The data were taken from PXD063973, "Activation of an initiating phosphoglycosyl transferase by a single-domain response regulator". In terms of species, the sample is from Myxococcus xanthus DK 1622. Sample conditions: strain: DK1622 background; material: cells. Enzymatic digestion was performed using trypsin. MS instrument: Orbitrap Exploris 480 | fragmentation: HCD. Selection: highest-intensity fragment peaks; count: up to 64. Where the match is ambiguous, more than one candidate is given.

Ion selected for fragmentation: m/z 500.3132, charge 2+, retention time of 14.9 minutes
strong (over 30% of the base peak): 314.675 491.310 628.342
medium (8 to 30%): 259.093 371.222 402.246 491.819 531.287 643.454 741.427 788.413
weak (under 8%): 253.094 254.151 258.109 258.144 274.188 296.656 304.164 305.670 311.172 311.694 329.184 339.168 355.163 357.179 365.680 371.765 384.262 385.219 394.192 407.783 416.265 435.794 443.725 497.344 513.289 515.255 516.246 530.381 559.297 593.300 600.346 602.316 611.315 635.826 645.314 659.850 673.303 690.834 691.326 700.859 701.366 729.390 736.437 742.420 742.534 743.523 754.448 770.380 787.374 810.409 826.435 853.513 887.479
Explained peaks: 258.109: b3, 329.184: a4, 339.168: b4-H2O, 357.179: b4, 371.765: y7 2+, 384.262: y4-H2O, 435.794: y9 2+, 491.310: prec-H2O 2+, 643.454: y6, 736.437: b8-H2O, 754.448: b8, 853.513: b9
Likeliest peptide: EGAVLKGVVK
Confidence: 0.99
PTMs: none | Intensity explained: 17% | Protein match: Small ribosomal subunit protein bS1 (rpsA, Q1D5U8)